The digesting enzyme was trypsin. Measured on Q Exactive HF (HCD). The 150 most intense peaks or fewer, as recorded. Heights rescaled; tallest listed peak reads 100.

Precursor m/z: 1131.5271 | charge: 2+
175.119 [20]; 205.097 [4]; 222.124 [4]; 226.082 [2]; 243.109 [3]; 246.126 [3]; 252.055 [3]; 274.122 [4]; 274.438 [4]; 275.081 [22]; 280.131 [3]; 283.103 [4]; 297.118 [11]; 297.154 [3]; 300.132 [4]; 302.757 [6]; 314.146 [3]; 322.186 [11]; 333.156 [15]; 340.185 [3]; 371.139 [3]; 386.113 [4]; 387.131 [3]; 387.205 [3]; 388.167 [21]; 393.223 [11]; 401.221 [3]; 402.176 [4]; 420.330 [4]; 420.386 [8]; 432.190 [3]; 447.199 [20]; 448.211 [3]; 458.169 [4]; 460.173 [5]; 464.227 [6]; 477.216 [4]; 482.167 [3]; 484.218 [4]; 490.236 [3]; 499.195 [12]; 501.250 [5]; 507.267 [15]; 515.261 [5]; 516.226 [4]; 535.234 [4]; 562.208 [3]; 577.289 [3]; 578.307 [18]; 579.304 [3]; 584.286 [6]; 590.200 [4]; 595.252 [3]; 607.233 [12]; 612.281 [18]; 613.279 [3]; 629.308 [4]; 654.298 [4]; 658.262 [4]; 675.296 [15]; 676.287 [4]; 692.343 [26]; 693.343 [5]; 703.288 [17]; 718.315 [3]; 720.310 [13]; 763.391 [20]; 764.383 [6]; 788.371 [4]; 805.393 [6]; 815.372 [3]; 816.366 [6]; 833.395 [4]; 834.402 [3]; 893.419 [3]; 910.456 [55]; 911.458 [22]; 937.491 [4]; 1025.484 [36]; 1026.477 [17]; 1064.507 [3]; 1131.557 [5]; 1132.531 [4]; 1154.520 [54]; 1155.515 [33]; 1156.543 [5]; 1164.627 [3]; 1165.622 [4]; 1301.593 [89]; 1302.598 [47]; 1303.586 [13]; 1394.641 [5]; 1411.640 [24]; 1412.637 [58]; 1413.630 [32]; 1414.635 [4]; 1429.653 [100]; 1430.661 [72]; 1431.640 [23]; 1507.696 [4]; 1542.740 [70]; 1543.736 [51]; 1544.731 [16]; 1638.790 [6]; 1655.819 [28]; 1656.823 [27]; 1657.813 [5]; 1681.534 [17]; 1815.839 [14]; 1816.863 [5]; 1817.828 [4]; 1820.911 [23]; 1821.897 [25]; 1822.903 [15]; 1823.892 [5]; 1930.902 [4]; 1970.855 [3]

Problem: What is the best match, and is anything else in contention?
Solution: FGQNC[Carbamidomethyl]LIQFEDFANANAFR
Chance of being right: 99%

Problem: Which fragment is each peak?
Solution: y_1 = 175.119, b_2 = 205.097, int(QN) = 243.109, int(C[Carbamidomethyl]L-28) = 246.126, int(C[Carbamidomethyl]L) = 274.122, int(NC[Carbamidomethyl]) = 275.081, int(GQN) = 300.132, y_2 = 322.186, b_3 = 333.156, int(C[Carbamidomethyl]LI) = 387.205, int(NC[Carbamidomethyl]L) = 388.167, y_3 = 393.223, b_4 = 447.199, y_4-17 = 490.236, int(NC[Carbamidomethyl]LI) = 501.250, y_4 = 507.267, int(C[Carbamidomethyl]LIQ) = 515.261, int(QNC[Carbamidomethyl]L) = 516.226, y_5 = 578.307, b_5-17 = 590.200, b_5 = 607.233, y_6 = 692.343, y_6 13C = 693.343, b_6-17 = 703.288, b_6 = 720.310, y_7 = 763.391, b_7-18 = 815.372, b_7-17 = 816.366, b_7 = 833.395, b_7 13C = 834.402, y_8-17 = 893.419, y_8 = 910.456, y_8 13C = 911.458, y_9 = 1025.484, y_10 = 1154.520, y_10 13C = 1155.515, y_11 = 1301.593, y_11 13C = 1302.598, y_12-18 = 1411.640, y_12-17 = 1412.637, y_12-17 13C = 1413.630, y_12-17 13C2 = 1414.635, y_12 = 1429.653, y_12 13C = 1430.661, y_13 = 1542.740, y_13 13C = 1543.736, y_13 13C2 = 1544.731, y_14-17 = 1638.790, y_14 = 1655.819, y_14 13C = 1656.823, y_14 13C2 = 1657.813, y_15 = 1815.839

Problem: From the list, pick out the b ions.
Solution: b2, b3, b4, b5, b6 and b7.

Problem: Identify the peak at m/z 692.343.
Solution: Ion: y_6. m/z: 692.343. Corresponds to the last 6 residues (NANAFR), charge 1+.

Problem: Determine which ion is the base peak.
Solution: Peak at m/z 1429.653, assigned y_12: the last 12 residues (QFEDFANANAFR), charge 1+.